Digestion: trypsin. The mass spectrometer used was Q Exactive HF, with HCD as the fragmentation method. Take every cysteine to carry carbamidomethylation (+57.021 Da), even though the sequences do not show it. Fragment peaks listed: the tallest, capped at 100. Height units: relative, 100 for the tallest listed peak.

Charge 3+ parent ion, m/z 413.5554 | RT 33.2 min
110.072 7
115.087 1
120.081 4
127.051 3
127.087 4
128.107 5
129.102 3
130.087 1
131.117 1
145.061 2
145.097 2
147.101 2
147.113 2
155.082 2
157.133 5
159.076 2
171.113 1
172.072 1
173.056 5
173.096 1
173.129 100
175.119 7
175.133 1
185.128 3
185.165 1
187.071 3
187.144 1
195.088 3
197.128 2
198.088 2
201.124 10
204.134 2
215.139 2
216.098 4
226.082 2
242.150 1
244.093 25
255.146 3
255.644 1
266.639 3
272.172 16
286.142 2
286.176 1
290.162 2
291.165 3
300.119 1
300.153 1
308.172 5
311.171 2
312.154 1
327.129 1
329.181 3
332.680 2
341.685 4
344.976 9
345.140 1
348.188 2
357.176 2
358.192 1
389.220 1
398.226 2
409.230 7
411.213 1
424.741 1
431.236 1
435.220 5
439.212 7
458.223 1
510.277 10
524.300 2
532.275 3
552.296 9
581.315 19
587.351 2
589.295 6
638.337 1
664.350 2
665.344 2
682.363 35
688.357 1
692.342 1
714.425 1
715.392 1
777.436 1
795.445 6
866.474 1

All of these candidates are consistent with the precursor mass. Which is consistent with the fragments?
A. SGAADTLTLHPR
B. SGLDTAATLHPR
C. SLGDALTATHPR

C, which is SLGDALTATHPR. Tally of matched b and y ions: 5 for A, 5 for B and 13 for C.

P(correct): 0.99
Peak annotations: 110.072 is immonium H, 145.061 is internal GD-28, 157.133 is internal AL-28, 159.076 is internal DA-28, 171.113 is internal LG, 173.056 is internal GD, 173.129 is a2, 175.119 is y1, 185.128 is internal AL, 187.071 is internal DA, 187.144 is internal LT-28, 197.128 is internal LT-18, 201.124 is b2, 215.139 is internal LT, 244.093 is internal GDA, 255.146 is y2-17, 255.644 is y4^2, 272.172 is y2, 286.142 is internal LGD, 286.176 is internal ALT, 291.165 is y5^2, 300.153 is internal DAL, 332.680 is y6-18^2, 341.685 is y6^2, 357.176 is internal LGDA, 389.220 is y7-18^2, 398.226 is y7^2, 409.230 is y3, 424.741 is y8-18^2, 510.277 is y4, 581.315 is y5, 664.350 is y6-18, 665.344 is y6-17, 682.363 is y6, 777.436 is y7-18, 795.445 is y7, 866.474 is y8